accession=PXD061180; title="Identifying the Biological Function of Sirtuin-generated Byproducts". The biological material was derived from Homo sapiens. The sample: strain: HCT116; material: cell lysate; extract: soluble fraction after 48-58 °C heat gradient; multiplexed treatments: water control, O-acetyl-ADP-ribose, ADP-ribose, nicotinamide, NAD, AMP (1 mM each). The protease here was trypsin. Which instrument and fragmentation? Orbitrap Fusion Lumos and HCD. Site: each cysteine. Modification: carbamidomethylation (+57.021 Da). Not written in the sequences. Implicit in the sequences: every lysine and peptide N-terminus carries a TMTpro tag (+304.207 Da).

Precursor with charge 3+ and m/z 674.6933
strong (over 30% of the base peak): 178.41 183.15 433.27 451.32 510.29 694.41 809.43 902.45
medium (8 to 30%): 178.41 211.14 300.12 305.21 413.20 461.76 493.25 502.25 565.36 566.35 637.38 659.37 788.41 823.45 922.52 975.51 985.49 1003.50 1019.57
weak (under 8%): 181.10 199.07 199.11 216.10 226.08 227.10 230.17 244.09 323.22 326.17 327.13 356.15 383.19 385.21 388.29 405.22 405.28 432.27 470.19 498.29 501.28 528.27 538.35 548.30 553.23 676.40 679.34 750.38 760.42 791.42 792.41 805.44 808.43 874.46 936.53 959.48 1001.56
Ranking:
#1 QPEENTPLN(+0.98)GADK [0.99]
Modifications: deamidation on N9 | Elemental formula: C74[13C]14H142N18[15N]4O31 | Monoisotopic mass: 2021.0562 Da | Mass error: +0.9 ppm | Bond coverage: 11 of 12 | Protein: TPA-induced transmembrane protein (TTMP, Q5BVD1) | Stretches of unproven order: P2-E3
Identified fragments: 451.32 y1, 566.35 y2, 637.38 y3, 694.41 y4, 809.43 y5, 405.22 y5++, 922.52 y6, 461.76 y6++, 1019.57 y7, 510.29 y7++, 433.27 b1, 659.37 b3, 788.41 b4, 902.45 b5, 1003.50 b6, 676.40 y4-H2O, 791.42 y5-H2O, 792.41 y5-NH3, 1001.56 y7-H2O, 501.28 y7-H2O++, 985.49 b6-H2O, 405.28 a1, 760.42 a4, 874.46 a5, 975.51 a6, 181.10 internal TP-H2O, 183.15 internal PL-CO, 199.11 internal TP, 211.14 internal PL, 216.10 internal NT, 226.08 internal EN-H2O, 227.10 internal PE, 244.09 internal EN, 326.17 internal PLN(+0.98), 356.15 internal PEE, 383.19 internal PLN(+0.98)G, 470.19 internal PEEN, 305.21 intact tag